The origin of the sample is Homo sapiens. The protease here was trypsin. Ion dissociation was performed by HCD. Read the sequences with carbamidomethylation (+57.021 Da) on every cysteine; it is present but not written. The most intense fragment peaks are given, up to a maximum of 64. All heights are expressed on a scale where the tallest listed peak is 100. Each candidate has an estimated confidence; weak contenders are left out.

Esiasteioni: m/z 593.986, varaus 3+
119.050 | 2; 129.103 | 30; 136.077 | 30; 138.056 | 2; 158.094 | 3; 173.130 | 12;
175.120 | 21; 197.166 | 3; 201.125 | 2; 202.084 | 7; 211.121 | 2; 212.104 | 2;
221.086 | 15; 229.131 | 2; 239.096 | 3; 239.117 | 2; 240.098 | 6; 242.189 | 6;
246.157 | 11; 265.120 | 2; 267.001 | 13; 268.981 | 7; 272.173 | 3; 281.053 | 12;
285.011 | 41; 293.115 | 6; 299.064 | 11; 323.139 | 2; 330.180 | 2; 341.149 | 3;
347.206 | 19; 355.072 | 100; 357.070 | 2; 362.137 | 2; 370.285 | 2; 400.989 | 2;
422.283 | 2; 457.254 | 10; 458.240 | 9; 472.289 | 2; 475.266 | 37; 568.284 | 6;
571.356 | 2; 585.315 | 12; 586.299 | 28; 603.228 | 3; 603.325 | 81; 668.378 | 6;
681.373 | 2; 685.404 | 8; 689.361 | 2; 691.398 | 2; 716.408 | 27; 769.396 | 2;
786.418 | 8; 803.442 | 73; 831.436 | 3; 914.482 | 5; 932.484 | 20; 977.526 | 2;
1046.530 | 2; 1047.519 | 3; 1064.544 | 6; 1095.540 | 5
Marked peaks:
y(1) +R 175.120
y(2) +A 246.157
y(3) +T 347.206
y(4) +Q 475.266
y(5) +Q 603.325
y(6) +I 716.408
y(7) +S 803.442
y(8) +E 932.484
y(9) +Y 1095.540
b(2) +KL 242.189
b(3) +K 370.285
b(5) +NS 571.356
b(6) +N 685.404
b(9) +YES 1064.544
y(1)-NH3 158.094
y(2)-NH3 229.131
y(3)-NH3 330.180
y(4)-H2O 457.254
y(4)-NH3 458.240
y(5)-H2O 585.315
y(5)-NH3 586.299
y(7)-NH3 786.418
y(8)-H2O 914.482
b(6)-NH3 668.378
b(7)-NH3 831.436
b(9)-H2O 1046.530
b(9)-NH3 1047.519
int. SI-CO 173.130
int. SI 201.125
int. NS 202.084
int. YE-CO 265.120
int. YE 293.115
imm Y 136.077
Call: KLKNSNYESIQQTAR
Reliability: 99%
Alternative assignments: none close
Mods: none
Calculated mass: 1778.9275 Da
Share of listed intensity explained: 62%
Bond coverage: 12 of 14
Source protein: Protein phosphatase PTC7 homolog (PPTC7, Q8NI37)
Organism: Homo sapiens
Order not shown by the fragments: K1-L2, N4-S5